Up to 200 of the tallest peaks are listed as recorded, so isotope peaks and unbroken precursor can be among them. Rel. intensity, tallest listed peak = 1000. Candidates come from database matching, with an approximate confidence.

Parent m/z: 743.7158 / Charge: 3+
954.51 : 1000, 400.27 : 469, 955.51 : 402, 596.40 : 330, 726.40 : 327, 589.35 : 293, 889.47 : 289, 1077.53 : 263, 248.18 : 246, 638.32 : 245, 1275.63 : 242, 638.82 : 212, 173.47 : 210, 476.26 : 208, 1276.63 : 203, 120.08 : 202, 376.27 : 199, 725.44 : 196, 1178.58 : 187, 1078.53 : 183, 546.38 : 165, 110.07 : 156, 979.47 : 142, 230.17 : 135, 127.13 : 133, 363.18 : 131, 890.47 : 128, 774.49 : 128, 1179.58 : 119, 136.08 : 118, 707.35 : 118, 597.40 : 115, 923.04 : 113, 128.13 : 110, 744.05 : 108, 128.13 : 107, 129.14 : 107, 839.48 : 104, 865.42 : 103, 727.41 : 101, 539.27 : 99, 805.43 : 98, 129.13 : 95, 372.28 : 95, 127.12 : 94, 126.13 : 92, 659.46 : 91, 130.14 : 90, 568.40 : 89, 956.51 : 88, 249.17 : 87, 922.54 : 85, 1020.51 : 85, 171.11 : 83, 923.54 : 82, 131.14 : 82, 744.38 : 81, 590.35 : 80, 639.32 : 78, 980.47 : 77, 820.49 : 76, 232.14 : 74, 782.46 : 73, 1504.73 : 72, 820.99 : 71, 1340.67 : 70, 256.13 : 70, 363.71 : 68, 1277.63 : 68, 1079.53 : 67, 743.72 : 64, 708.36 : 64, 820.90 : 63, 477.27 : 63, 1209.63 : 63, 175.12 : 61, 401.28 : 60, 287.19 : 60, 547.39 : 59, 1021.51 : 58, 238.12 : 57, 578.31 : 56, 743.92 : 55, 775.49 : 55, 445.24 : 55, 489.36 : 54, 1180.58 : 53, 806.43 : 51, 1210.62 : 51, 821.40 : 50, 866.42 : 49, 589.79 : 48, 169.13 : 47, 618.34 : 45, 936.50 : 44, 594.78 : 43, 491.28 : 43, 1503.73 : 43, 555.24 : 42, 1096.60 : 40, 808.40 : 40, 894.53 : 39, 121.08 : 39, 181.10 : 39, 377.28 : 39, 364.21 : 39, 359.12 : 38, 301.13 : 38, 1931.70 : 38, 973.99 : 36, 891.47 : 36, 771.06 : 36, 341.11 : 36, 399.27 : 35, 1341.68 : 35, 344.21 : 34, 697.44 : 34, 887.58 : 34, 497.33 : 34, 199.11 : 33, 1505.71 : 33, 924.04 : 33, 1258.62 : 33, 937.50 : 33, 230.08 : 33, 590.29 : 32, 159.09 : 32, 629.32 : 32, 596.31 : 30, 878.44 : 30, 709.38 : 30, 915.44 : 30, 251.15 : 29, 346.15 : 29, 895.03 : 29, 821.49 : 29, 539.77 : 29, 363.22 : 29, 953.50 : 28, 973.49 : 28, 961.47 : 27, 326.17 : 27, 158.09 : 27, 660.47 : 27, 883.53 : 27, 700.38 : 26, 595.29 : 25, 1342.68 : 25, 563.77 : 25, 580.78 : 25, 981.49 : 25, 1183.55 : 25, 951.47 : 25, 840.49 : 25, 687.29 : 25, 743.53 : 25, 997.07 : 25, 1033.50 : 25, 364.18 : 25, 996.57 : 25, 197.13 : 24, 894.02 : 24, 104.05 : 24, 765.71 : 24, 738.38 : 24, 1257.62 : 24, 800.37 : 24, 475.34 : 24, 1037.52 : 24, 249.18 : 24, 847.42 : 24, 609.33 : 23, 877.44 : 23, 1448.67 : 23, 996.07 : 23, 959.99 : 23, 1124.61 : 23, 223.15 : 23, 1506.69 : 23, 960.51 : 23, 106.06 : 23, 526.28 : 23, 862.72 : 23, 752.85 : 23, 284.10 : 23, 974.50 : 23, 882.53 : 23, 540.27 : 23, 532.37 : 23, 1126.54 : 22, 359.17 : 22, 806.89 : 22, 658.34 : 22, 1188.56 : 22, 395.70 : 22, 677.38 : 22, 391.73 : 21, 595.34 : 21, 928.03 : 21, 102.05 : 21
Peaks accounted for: y1 = 175.12, y2 = 232.14, y3 = 363.18, y4 = 476.26, y5 = 589.35, y6 = 726.40, y6 2+ = 363.71, y7 = 889.47, y7 2+ = 445.24, y8 = 1020.51, y9 = 1077.53, y9 2+ = 539.27, y10 = 1178.58, y10 2+ = 589.79, y11 = 1275.63, y11 2+ = 638.32, y14 2+ = 752.85, b1 = 287.19, b2 = 400.27, b3 = 497.33, b4 = 596.40, b5 = 725.44, b6 = 782.46, b7 = 839.48, b8 = 954.51, b11 = 1209.63, b12 = 1340.67, b13 = 1503.73, b14 2+ = 820.90, b15 2+ = 877.44, y1-NH3 = 158.09, y3-NH3 = 346.15, y6-NH3 = 709.38, y10-H2O 2+ = 580.78, y11-H2O = 1257.62, y11-H2O 2+ = 629.32, b8-H2O = 936.50, a2 = 372.28, a4 = 568.40, a5 = 697.44, precursor 3+ = 743.72, int(PV-CO) = 169.13, int(PT-CO) = 171.11, int(PT-H2O) = 181.10, int(PV) = 197.13, int(PT) = 199.11, int(HL-CO) = 223.15, int(GGD) = 230.08, int(PTG-H2O) = 238.12, int(HL) = 251.15, int(PTG) = 256.13, int(YH) = 301.13, int(PVE) = 326.17, int(EGGD) = 359.12, int(PVEGGD) = 555.24, int(PTGMYH) = 687.29, immonium E = 102.05, immonium M = 104.05, immonium H = 110.07, immonium Y = 136.08, tag ion = 230.17, reporter ion = 126.13, reporter ion = 127.12, reporter ion = 127.13, reporter ion = 128.13, reporter ion = 128.13, reporter ion = 129.13, reporter ion = 129.14, reporter ion = 130.14, reporter ion = 131.14, y3 M+1 = 364.18, y6 2+ M+1 = 364.21, b2 M+1 = 401.28, y4 M+1 = 477.27, y9 2+ M+1 = 539.77, y9 2+ M+2 = 540.27, y10 2+ M+1 = 590.29, y5 M+1 = 590.35, b4 M+1 = 597.40, y11 2+ M+1 = 638.82, y11 2+ M+2 = 639.32, y6 M+1 = 727.41, precursor 3+ M+1 = 744.05, precursor 3+ M+2 = 744.38, b14 2+ M+1 = 821.40, b7 M+1 = 840.49, y7 M+1 = 890.47, y7 M+2 = 891.47, b8-H2O M+1 = 937.50, b8 M+1 = 955.51, b8 M+2 = 956.51, y8 M+1 = 1021.51, y9 M+1 = 1078.53, y9 M+2 = 1079.53, y10 M+1 = 1179.58, y10 M+2 = 1180.58, b11 M+1 = 1210.62, y11-H2O M+1 = 1258.62, y11 M+1 = 1276.63, y11 M+2 = 1277.63, b12 M+1 = 1341.68, b12 M+2 = 1342.68, b13 M+1 = 1504.73
ID: (tmt)-GLPVEGGDPTGMYHLIMGR (confidence 0.99)
Mods: a TMT 6/10/11-plex tag on the N-terminus
Elemental formula: C95[13C]4H158N25[15N]O28S2
Precursor error: -1.3 ppm
Intensity explained: 69%
Backbone bonds with an ion: 18 of 18
From protein: Cholesterol oxidase (CTHT_0027980, G0S7F7)
Species: Chaetomium thermophilum
Precursor neutral mass: 2228.126 Da

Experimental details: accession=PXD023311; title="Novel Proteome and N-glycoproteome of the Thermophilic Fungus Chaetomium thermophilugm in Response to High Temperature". The sample was obtained from Thermochaetoides thermophila. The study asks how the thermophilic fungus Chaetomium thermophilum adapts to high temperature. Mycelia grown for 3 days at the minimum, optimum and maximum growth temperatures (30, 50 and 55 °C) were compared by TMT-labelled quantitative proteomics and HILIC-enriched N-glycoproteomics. Sample details: strain: CGMCC 3.17990; material: mycelium; medium: CCM medium; time: 3 days growth; temperature: 30, 50 and 55 °C mixed in one TMT set; fraction: 15. Digestion enzyme: trypsin. MS2 spectra: HCD, acquired on Q Exactive Plus.